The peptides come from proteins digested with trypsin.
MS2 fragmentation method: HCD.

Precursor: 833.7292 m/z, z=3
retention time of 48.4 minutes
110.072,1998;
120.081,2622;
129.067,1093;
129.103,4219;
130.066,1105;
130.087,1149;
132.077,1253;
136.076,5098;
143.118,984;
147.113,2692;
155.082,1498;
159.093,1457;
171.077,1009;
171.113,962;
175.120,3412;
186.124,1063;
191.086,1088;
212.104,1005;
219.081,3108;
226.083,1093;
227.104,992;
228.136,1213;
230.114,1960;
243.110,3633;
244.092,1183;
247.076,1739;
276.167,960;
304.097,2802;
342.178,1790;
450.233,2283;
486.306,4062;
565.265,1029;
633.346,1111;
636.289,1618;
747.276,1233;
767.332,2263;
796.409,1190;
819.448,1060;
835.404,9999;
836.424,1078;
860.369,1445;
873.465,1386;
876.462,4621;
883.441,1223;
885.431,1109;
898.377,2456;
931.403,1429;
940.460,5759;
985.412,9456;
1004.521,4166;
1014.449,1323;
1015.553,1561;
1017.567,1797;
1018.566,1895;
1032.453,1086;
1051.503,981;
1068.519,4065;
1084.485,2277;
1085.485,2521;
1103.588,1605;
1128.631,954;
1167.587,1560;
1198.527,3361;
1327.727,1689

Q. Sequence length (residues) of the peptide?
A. Its length is 24 residues.

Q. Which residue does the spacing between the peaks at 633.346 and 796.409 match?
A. gap=163.063; residue=tyrosine (Y); residue mass=163.063

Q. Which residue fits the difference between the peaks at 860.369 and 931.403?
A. Taking the difference yields 71.034, in agreement with alanine (A), residue mass 71.037.

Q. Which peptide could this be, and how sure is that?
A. AGDSSAEELATATQVQGSYM[Oxidation]PITR [0.99]

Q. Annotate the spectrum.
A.
ion	m/z
b2	129.067
Imm-Y	136.076
y1	175.120
y3-H2O(2+)	186.124
b3-H2O	226.083
b3	244.092
y2	276.167
y4	486.306
y5	633.346
b8	747.276
y6	796.409
b9	860.369
y8-CH4SO	876.462
y7	883.441
b10	931.403
y8	940.460
y9-CH4SO	1004.521
b11-H2O	1014.449
b11	1032.453
y9-NH3	1051.503
y9	1068.519
b12-H2O	1085.485
y10-CH4SO	1103.588
y10	1167.587
Another precursor seems to contribute: DMGYNVSMMADSTSR [z=2] - b2 247.076, b3 304.097, y4 450.233, y8 898.377, y9 985.412, y10 1084.485, y11 1198.527